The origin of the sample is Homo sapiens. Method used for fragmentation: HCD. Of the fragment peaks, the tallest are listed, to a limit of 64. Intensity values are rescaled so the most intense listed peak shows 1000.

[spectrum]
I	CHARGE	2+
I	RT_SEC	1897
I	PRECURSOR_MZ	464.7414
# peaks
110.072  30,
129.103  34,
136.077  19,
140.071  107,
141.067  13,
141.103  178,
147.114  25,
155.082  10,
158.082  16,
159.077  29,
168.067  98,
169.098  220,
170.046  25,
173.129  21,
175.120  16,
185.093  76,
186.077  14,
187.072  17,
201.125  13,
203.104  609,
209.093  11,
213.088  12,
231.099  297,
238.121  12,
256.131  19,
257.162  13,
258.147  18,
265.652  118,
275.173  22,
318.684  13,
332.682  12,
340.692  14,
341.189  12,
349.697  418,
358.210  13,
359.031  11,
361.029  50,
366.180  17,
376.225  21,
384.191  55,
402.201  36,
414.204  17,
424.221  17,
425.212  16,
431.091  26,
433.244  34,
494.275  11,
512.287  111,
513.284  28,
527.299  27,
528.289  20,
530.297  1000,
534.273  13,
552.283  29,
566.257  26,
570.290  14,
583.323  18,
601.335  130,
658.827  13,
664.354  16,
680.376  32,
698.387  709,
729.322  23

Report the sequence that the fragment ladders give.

Precursor (2+) at m/z 464.7414: neutral mass 927.468 Da.

y ladder, read from the C-terminal end, beginning with water plus a proton (19.018):
y1 147.114: +128.096 = K
y2 275.173: +128.059 = Q
y3 376.225: +101.052 = T
y4 433.244: +57.019 = G
y5 530.297: +97.053 = P
y6 601.335: +71.038 = A
y7 698.387: +97.052 = P
From the last y ion to the whole peptide (MH+): 230.09 = a mass that would fit E + T

These singly charged ions give only part of the sequence: <gap 230.09>PAPGTQK.

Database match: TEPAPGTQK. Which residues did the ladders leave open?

230.09 Da is TE, whose residues add up to 230.090.
The peptide's calculated mass is 927.466 Da.

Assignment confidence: 0.99
Identified fragments:
  129.103 y_1-H2O
  141.067 int(GT-H2O)
  141.103 int(PA-CO)
  147.114 y_1
  155.082 int(PG)
  159.077 int(GT)
  169.098 int(PA)
  203.104 a_2
  213.088 b_2-H2O
  231.099 b_2
  238.121 int(PGT-H2O)
  256.131 int(PGT)
  257.162 y_2-H2O
  258.147 y_2-NH3
  265.652 y_5++
  275.173 y_2
  340.692 y_7-H2O++
  349.697 y_7++
  358.210 y_3-H2O
  376.225 y_3
  384.191 int(PGTQ)
  424.221 int(PAPGT)
  433.244 y_4
  512.287 y_5-H2O
  530.297 y_5
  552.283 int(PAPGTQ)
  583.323 y_6-H2O
  601.335 y_6
  680.376 y_7-H2O
  698.387 y_7